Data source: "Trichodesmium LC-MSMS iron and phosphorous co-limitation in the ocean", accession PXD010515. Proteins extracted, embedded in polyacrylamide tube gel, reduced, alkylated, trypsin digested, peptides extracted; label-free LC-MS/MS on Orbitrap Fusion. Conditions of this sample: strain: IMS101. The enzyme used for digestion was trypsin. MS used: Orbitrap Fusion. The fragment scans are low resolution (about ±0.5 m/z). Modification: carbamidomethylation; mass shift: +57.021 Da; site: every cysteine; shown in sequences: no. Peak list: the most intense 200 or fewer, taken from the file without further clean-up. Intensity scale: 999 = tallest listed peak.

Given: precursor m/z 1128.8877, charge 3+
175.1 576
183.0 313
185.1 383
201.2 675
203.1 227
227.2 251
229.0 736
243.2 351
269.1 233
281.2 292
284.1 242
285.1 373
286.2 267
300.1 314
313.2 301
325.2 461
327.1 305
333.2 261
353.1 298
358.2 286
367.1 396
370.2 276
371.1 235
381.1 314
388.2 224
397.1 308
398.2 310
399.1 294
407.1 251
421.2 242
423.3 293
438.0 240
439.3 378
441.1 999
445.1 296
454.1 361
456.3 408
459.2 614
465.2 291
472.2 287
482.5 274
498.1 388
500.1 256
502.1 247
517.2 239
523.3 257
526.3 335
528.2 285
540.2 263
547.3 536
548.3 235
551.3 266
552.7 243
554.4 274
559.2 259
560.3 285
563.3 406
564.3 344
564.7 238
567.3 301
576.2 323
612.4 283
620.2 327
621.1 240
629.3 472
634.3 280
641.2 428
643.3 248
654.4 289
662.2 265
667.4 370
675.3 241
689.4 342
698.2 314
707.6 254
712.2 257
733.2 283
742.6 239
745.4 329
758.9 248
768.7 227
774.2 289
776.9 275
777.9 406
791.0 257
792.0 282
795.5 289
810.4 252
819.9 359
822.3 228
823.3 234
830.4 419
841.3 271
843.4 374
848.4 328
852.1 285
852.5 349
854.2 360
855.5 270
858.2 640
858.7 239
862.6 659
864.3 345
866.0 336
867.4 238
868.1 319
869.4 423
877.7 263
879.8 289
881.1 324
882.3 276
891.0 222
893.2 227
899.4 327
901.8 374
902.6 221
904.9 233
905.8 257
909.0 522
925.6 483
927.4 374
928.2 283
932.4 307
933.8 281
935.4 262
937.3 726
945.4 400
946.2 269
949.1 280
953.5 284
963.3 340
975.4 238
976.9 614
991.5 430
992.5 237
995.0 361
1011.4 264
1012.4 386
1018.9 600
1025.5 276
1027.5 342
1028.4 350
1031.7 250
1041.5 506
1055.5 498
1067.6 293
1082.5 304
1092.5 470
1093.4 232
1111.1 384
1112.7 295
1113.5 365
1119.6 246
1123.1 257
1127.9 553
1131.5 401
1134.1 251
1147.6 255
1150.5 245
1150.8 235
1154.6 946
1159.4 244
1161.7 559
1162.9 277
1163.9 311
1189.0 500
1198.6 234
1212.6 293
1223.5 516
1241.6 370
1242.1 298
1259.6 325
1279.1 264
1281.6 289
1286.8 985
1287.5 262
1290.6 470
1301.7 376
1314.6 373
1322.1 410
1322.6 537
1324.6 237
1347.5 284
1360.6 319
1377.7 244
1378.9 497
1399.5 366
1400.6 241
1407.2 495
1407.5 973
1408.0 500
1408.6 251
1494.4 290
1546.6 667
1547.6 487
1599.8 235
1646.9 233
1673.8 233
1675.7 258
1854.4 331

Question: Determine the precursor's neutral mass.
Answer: Multiplying (m/z − 1.00728) by 3 gives a neutral mass of 3383.641 Da.

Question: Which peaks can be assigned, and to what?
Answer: 175.1 = y1 +R, 547.3 = y5, 689.4 = y7 +AA, 991.5 = y10 +TNS, 564.7 = y11++ +H, 1241.6 = y12 +L, 1399.5 = y14 +GT, 1546.6 = y15 +F, 823.3 = y16++ +V, 1027.5 = y20++, 1092.5 = y21++ +E, 1286.8 = y25++, 1322.6 = y26++ +A, 1378.9 = y27++ +L, 1407.5 = y28++ +G, 229.0 = b2 +DL, 358.2 = b3 +E, 459.2 = b4 +T, 629.3 = b6 +IG, 1131.5 = b11, 472.2 = y4-H2O, 1113.5 = b11-H2O, 201.2 = a2, 1123.1 = precursor-H2O+++, 548.3 = y5 isotope, 992.5 = y10 isotope, 1400.6 = y14 isotope, 1547.6 = y15 isotope

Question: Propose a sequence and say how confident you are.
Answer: DLETIGLACSAAETGHLVFGTLHTNSAAGTVDR
Confidence: very strong, 99%

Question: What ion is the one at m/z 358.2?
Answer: The peak at m/z 358.2 comes from b3, that is, the first 3 residues (DLE), charge 1+.